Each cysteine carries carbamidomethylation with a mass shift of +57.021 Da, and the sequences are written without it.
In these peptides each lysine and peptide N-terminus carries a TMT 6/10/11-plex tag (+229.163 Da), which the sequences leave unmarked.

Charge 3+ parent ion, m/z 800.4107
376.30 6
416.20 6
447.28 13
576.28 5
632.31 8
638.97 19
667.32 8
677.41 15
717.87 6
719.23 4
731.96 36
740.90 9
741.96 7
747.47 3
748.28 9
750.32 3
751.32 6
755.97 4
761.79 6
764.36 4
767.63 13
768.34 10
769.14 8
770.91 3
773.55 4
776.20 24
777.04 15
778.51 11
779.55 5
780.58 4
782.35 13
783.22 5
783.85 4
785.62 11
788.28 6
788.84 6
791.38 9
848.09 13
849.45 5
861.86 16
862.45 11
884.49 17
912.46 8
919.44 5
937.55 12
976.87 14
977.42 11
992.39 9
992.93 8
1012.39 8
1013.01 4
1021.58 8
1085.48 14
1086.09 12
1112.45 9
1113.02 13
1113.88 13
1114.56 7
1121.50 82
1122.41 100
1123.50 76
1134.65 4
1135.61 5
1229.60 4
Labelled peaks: 376.30: y1, 416.20: b2, 447.28: y2, 576.28: y3, 632.31: b4, 638.97: b8++, 667.32: b9++, 677.41: y4, 719.23: b5, 731.96: b10++, 740.90: y9++, 767.63: y10-H2O++, 776.20: y10++, 861.86: b12++, 884.49: y12++, 912.46: b13++, 937.55: y6, 976.87: b14++, 992.39: y14++, 1012.39: b15++
First choice: GESESEAKGEMETEAK
Confidence in the match: 99%
Not ruled out: -
Modified residues: only the fixed ones | Precursor error: -1.6 ppm | Matched intensity: 31% | Cleavages seen: 12 of 15 | Source protein: Germ cell nuclear acidic protein (Gcna, A0A1D9BZF0) | Organism: Mus musculus | Measured neutral mass: 2398.210 Da | Order not fixed by the main ion series: G1-E2, S3-E4, M11-E12

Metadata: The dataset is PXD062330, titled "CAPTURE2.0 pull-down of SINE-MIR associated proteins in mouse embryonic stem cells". The sample material stems from Mus musculus. The sample: strain: embryonic stem cells; material: cells; extract: CAPTURE2.0 biotin pull-down (biotinylated dCas9 with MIR-targeting sgRNAs). Proteins were subjected to digestion with trypsin. The peptide ions were fragmented by CID; the mass spectrometer was Orbitrap Eclipse. Expect fragment mass errors of up to 0.5 m/z.